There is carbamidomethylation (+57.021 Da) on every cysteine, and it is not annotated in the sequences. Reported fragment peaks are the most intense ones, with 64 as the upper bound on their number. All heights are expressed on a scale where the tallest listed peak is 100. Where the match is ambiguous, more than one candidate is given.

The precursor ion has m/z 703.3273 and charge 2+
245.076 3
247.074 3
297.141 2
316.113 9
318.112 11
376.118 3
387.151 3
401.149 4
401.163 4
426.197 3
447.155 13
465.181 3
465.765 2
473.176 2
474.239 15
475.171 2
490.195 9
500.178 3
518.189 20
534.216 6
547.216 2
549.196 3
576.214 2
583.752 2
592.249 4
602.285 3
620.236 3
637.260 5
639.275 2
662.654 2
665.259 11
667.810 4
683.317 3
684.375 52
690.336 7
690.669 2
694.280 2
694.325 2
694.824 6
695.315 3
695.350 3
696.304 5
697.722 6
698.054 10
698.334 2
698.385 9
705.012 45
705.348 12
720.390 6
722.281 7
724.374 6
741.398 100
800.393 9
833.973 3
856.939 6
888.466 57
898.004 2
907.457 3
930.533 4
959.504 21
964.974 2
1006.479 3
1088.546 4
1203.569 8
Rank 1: AMDEAFGPLGNQR [99%]
Modifications: none; Chemical formula: C59H92N18O20S; Mass error: -3.9 ppm; Intensity explained: 66%; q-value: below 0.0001; Order not shown by the fragments: P8-L9, G10-R13
What each peak is: {"245.076": "internal DE", "247.074": "internal MD", "316.113": "internal DEA", "318.112": "b3", "376.118": "internal MDE", "447.155": "b4", "474.239": "y4", "490.195": "a5", "500.178": "b5-H2O", "518.189": "b5", "602.285": "y11++", "637.260": "a6", "665.259": "b6", "667.810": "y12++", "684.375": "y6", "694.280": "a7", "694.325": "prec-H2O++", "694.824": "prec-NH3++", "722.281": "b7", "724.374": "y7-NH3", "741.398": "y7", "888.466": "y8", "959.504": "y9", "1088.546": "y10", "1203.569": "y11"}

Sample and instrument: The sample under study is from Flavobacterium sp. F52. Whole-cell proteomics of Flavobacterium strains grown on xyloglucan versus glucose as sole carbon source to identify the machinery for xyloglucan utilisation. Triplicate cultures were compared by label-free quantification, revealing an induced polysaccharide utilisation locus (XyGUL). Experimental condition: material: whole cells; medium: minimal A medium with glucose. Proteins were cut into peptides with trypsin. Instrument = Orbitrap Fusion.